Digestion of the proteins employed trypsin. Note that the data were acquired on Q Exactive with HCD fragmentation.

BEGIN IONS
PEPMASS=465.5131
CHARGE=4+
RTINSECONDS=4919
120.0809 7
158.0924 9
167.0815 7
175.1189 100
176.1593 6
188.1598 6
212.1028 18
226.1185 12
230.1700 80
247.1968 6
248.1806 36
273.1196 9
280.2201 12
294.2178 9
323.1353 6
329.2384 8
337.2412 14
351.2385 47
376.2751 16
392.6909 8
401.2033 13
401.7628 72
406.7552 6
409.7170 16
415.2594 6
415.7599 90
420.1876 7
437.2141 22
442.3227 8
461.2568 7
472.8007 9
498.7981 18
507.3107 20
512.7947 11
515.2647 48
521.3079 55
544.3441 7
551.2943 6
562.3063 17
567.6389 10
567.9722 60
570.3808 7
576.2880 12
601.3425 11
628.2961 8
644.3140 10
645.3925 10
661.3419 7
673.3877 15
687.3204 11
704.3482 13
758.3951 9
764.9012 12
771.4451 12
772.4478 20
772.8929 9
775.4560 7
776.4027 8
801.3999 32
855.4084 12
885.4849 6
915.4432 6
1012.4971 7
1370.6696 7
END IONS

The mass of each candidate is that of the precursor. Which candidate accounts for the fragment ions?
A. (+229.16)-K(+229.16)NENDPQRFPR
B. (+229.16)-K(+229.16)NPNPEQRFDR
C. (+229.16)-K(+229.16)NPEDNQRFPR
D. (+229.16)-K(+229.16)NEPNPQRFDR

Answer: D
In terms of matched b and y ions, the counts are 6 for A, 5 for B, 4 for C and 9 for D.

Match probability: 0.99
Fragment assignments:
mz,ion
120.0809,immonium F
158.0924,y1-NH3
175.1189,y1
212.1028,int. PN
226.1185,int. PQ
230.1700,whole tag
273.1196,y2-NH3
294.2178,b1++
351.2385,b2++
401.2033,y6-NH3++
406.7552,b3-H2O++
409.7170,y6++
415.7599,b3++
420.1876,y3-NH3
437.2141,y3
461.2568,prec-NH3++++
512.7947,b5-NH3++
515.2647,y8++
521.3079,b5++
562.3063,b10+++
576.2880,y4-NH3
628.2961,y10-NH3++
644.3140,int. PQRFD
704.3482,y5-NH3
801.3999,y6-NH3
915.4432,y7-NH3
1012.4971,y8-NH3